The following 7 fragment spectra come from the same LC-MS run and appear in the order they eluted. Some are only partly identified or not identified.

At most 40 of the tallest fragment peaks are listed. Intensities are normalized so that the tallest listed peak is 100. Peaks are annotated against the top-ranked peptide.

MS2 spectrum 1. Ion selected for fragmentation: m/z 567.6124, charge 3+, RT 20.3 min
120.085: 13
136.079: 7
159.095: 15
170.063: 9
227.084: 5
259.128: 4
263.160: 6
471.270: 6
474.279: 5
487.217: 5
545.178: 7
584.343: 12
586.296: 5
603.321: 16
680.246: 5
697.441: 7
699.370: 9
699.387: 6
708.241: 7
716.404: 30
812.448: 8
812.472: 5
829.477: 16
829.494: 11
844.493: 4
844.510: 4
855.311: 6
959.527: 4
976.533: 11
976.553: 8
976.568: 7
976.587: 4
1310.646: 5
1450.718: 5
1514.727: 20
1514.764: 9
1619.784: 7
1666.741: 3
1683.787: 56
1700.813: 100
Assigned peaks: 474.279 [y4] | 603.321 [y5 +E] | 716.404 [y6 +I] | 829.494 [y7 +L] | 976.553 [y8 +F] | 1514.727 [y13] | 586.296 [y5-NH3] | 699.370 [y6-NH3] | 812.472 [y7-NH3] | 959.527 [y8-NH3] | 545.178 [b5-NH3] | 708.241 [b6-NH3] | 855.311 [b7-NH3] | 1700.813 [parent] | 471.270 [internal ERGK]
Sequence: WGM(ox)NGYFLIERGKN (prob. 0.90)
Explained intensity: 50%

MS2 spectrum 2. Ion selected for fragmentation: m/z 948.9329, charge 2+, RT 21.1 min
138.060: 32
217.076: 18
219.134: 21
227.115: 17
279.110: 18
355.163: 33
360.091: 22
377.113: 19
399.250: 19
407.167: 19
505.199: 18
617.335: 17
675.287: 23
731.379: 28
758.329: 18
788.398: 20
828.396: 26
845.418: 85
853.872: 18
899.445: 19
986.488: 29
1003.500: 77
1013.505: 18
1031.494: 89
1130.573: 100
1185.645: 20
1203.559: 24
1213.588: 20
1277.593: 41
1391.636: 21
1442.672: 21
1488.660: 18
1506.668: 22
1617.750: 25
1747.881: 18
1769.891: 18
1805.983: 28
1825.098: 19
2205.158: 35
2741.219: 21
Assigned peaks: 617.335 [b5] | 731.379 [b6 +N] | 788.398 [b7 +G] | 845.418 [b8 +G] | 1031.494 [b9 +W] | 1130.573 [b10 +V] | 1277.593 [b11 +M(ox)] | 1391.636 [b12 +N] | 1506.668 [b13 +D] | 853.872 [b15 2+ +EA] | 828.396 [b8-NH3] | 1442.672 [b13-CH4SO] | 1488.660 [b13-H2O] | 1003.500 [a9]
Sequence: RLEFANGGWVM(ox)NDEAAT (prob. 0.99)
Explained intensity: 50%

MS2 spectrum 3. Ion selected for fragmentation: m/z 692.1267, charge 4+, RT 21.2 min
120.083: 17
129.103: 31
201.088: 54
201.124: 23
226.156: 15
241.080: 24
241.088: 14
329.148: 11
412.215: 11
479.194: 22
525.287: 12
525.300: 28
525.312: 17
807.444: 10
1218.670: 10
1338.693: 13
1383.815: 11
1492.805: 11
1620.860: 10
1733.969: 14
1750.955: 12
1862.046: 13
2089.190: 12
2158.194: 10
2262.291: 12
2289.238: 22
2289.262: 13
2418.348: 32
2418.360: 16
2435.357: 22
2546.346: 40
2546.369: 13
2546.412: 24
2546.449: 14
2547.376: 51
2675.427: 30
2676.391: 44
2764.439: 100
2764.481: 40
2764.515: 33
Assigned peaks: 525.300 [b5] | 1733.969 [b15] | 1862.046 [b16 +K] | 2547.376 [b22] | 2676.391 [b23 +E] | 1338.693 [b23 2+] | 201.088 [y2-H2O] | 329.148 [y3-H2O] | 412.215 [internal PKAD] | 120.083 [imm F]
Sequence: LPKADKKAVIQHFQEKVESLEQEA (prob. 0.60); alternatively another sequence or form (prob. 0.40)

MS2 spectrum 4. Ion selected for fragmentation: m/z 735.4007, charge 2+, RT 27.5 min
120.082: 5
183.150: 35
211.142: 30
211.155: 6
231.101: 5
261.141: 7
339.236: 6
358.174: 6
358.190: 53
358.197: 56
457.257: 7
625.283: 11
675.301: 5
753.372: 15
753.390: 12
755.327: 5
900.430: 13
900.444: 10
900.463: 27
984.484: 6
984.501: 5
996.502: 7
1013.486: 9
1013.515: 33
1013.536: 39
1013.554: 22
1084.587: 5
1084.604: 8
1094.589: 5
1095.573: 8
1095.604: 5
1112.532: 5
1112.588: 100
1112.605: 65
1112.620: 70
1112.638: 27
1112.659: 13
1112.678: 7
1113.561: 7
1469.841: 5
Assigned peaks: 261.141 [y2 +IE] | 358.197 [y3 +P] | 457.257 [y4 +V] | 339.236 [b3 +KPI] | 753.390 [b7] | 900.463 [b8 +F] | 1013.536 [b9 +I] | 1112.605 [b10 +V] | 1113.561 [y10-H2O] | 996.502 [b9-NH3] | 1094.589 [b10-H2O] | 1095.573 [b10-NH3] | 1084.604 [a10] | 120.082 [imm F]
Sequence: KPINNADFIVPIE (prob. 0.99)
Explained intensity: 34%

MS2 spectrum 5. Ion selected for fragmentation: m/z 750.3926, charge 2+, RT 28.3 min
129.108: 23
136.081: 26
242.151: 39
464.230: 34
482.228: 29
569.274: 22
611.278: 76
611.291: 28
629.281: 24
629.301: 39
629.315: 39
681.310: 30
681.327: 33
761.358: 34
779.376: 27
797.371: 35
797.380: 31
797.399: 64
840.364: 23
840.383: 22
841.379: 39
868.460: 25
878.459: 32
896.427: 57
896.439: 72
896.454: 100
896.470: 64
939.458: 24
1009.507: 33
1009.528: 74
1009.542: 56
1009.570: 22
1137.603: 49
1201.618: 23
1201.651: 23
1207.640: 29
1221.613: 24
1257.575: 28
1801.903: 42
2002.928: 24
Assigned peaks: 482.228 [b5] | 629.301 [b6 +F] | 797.399 [b8 +PA] | 896.470 [b9 +V] | 1009.542 [b10 +L] | 1137.603 [b11 +Q] | 464.230 [b5-H2O] | 611.291 [b6-H2O] | 779.376 [b8-H2O] | 878.459 [b9-H2O] | 868.460 [a9]
Sequence: SGVHTFPAVLQSSGL (prob. 0.90)
Explained intensity: 29%

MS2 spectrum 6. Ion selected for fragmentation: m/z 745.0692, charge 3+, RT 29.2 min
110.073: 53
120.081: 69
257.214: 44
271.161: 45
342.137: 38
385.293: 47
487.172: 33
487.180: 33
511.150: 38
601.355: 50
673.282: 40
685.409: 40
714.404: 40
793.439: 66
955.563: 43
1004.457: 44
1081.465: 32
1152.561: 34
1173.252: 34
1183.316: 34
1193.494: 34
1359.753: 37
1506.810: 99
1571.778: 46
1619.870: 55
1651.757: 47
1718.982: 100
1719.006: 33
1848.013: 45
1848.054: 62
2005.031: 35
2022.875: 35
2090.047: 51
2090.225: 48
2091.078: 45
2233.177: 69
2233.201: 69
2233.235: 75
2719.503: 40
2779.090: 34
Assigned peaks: 714.404 [y6] | 955.563 [y8 +KI] | 1506.810 [y12] | 1718.982 [y14 +VI] | 1848.013 [y15 +E] | 2091.078 [y17 +DQ] | 2233.177 [parent] | 110.073 [imm H]
Sequence: AADQEVILWDHKIPEDILK (prob. 0.60); alternatively HAGEGRAGRARARRGAGRRGAS (prob. 0.05); alternatively another sequence or form (prob. 0.35)
The fragments do not clearly separate these candidates.

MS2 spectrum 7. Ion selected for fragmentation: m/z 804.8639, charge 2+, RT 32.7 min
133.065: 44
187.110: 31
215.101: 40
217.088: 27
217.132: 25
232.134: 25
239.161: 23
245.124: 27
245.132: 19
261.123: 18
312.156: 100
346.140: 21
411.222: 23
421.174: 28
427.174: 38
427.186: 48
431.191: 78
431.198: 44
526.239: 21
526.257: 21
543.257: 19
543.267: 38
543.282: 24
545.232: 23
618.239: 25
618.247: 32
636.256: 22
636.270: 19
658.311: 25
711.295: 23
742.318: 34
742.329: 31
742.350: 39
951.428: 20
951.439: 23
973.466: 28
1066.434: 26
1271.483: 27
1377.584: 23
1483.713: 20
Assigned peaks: 543.282 [y5] | 658.311 [y6 +D] | 973.466 [y9 +PFA] | 421.174 [b4] | 636.256 [b6 +TN] | 951.428 [b9 +PFA] | 1066.434 [b10 +D] | 1377.584 [b13 +PVD] | 215.101 [y2-NH3] | 526.257 [y5-NH3] | 618.247 [b6-H2O] | 312.156 [internal DPV] | 427.186 [internal DPVD] | 431.191 [internal PFAD]
Sequence: SAFDTNPFADPVDVN (prob. 0.90)
Explained intensity: 42%

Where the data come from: organism=Homo sapiens. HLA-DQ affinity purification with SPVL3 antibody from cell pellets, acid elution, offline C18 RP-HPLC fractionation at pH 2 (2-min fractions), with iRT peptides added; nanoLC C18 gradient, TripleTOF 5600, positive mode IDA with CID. Recorded for this sample: run type: fraction series; strain: IHW09084; material: HLA-homozygous B lymphoblastoid cells; medium: RPMI with 15% fetal bovine serum and sodium pyruvate; extract: HLA-DQ-bound peptides (SPVL3 antibody affinity eluate); fraction: RP-HPLC fraction 23. No protease step here; the peptides were measured undigested. Instrument for these spectra: TripleTOF 5600.